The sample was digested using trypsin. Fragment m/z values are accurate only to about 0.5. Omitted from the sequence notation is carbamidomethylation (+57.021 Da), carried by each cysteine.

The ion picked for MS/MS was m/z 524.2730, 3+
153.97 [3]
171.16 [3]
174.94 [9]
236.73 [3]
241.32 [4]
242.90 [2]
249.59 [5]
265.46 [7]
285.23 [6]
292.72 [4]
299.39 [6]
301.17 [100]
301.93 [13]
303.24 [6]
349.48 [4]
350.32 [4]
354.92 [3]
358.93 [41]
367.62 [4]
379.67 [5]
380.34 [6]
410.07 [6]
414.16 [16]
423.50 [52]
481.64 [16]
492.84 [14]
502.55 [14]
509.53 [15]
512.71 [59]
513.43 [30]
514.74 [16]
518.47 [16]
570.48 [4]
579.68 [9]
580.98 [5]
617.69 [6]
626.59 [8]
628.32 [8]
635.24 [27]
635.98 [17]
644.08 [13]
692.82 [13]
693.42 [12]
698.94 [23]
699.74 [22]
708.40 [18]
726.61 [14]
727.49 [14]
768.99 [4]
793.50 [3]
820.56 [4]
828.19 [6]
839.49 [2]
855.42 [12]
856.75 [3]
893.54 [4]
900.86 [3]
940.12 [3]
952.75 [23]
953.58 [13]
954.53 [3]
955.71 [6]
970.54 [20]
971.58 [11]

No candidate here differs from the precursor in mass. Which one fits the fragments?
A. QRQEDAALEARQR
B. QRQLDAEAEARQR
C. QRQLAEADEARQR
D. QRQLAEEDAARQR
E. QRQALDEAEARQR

Answer: D

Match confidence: firm, 99%
Ions assigned:
y1	174.94
y5^2	301.17
y2	303.24
y6^2	358.93
y7^2	423.50
y12^3	481.64
b9-18^2 or b9-17^2	512.71
prec-18^3	518.47
y10^2	579.68
y11^2	644.08
b12^2	698.94
b6-18	708.40
b7	855.42
b8	970.54
b8 isotope	971.58